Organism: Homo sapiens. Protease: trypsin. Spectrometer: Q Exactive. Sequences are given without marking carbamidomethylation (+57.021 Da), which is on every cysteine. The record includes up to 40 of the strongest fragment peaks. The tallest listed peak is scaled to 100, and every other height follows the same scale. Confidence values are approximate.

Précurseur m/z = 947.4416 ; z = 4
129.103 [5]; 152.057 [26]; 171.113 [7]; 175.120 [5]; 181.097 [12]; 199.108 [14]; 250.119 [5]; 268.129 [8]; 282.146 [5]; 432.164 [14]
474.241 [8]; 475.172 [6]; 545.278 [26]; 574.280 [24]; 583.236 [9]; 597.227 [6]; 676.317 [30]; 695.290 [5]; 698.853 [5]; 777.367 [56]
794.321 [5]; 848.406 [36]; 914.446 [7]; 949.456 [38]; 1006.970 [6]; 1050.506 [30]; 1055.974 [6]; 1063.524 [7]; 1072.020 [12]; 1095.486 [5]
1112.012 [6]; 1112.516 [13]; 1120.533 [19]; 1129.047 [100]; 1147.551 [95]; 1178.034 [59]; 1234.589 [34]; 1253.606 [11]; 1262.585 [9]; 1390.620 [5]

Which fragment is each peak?
171.11 -> PT-CO internal, 175.12 -> y1, 181.10 -> PT-H2O internal, 199.11 -> PT internal, 432.16 -> b4-H3PO4, 474.24 -> y4, 475.17 -> b9²⁺, 545.28 -> y5, 574.28 -> y11²⁺, 597.23 -> b11²⁺, 676.32 -> y6, 695.29 -> b13²⁺, 777.37 -> y7, 794.32 -> b8-H3PO4, 848.41 -> y8, 914.45 -> y26³⁺, 949.46 -> y9, 1050.51 -> y10, 1055.97 -> b20-NH3²⁺, 1072.02 -> b21-H3PO4²⁺, 1095.49 -> b11-H3PO4, 1112.01 -> b21-H2O²⁺, 1112.52 -> b21-NH3²⁺, 1129.05 -> b22-H3PO4²⁺, 1147.55 -> y11, 1178.03 -> b22²⁺, 1234.59 -> y12

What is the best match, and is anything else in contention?
(pyro)-QHS(ph)NPGHAGPFPVVSVHNTTINPTSPTTATMANANR [good, 95%]

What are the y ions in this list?
y1, y4, y5, y6, y7, y8, y9, y10, y11, y12 and y26.

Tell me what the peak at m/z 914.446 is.
m/z 914.446 is identified as y26³⁺, representing the last 26 residues (FPVVSVHNTTINPTSPTTATMANANR), charge 3+.

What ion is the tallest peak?
The ion b22-H3PO4²⁺ gives the peak at m/z 1129.047; it corresponds to the first 22 residues (QHSNPGHAGPFPVVSVHNTTIN), charge 2+ after loss of phosphoric acid.